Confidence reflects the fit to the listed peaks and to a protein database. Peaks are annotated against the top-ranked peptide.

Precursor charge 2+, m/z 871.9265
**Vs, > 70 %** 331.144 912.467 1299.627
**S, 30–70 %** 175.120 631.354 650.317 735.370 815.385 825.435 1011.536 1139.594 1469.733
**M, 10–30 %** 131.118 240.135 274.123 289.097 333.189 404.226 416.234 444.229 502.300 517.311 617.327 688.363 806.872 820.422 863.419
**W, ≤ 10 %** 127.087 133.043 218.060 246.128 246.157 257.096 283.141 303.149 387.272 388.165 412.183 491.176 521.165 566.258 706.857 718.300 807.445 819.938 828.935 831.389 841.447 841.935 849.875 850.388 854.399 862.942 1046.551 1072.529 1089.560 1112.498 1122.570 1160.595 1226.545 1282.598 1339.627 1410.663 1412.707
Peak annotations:
- 912.467: y8
- 1299.627: y11
- 331.144: b3
- 815.385: y14^2
- 735.370: y13^2
- 1011.536: y9
- 175.120: y1
- 631.354: y6
- 825.435: y7
- 650.317: y11^2
- 1469.733: y13
- 1139.594: y10
- 274.123: b2
- 404.226: y4
- 416.234: a4
- 333.189: y3
- 863.419: prec-NH3^2
- 517.311: y5
- 289.097: C[Carbamidomethyl]Q internal
- 444.229: b4
- 806.872: y14-NH3^2
- 1226.545: b10
- 303.149: a3
- 1282.598: y11-NH3
- 706.857: y12^2
- 246.157: y2
- 218.060: C[Carbamidomethyl]G internal
- 491.176: C[Carbamidomethyl]GIC[Carbamidomethyl] internal
- 246.128: a2
- 1412.707: y12
- 1339.627: b11
- 831.389: b7
- 133.043: imm. C(cam)
- 1122.570: y10-NH3
- 1410.663: b12
- 388.165: C[Carbamidomethyl]QV internal
- 1112.498: b9
Sequence: IC[Carbamidomethyl]GIC[Carbamidomethyl]QVSH[Carbamidomethyl]NLASAR - 0.90
Mods: carbamidomethylation on C2, carbamidomethylation on C5 and carbamidomethylation on H9 | Calculated monoisotopic mass: 1741.8352 Da | Mass error: +1.9 ppm | Matched intensity: 80% | Cleavages seen: 14 of 14 | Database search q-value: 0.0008

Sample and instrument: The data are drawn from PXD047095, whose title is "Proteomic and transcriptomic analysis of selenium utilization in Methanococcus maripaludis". Sample from Methanococcus maripaludis. Cell pellets lysed in urea/thiourea, reduced with DTT, alkylated with iodoacetamide, trypsin digested, ZipTip C18 desalted; nanoLC on Acclaim PepMap C18 with label-free DDA on a Q Exactive HF via NanoMate. Sample conditions: strain: JJ (DSM 2067); genome: CP026606; material: cells; medium: McSe medium. For digestion, trypsin was used. Dissociation method: HCD.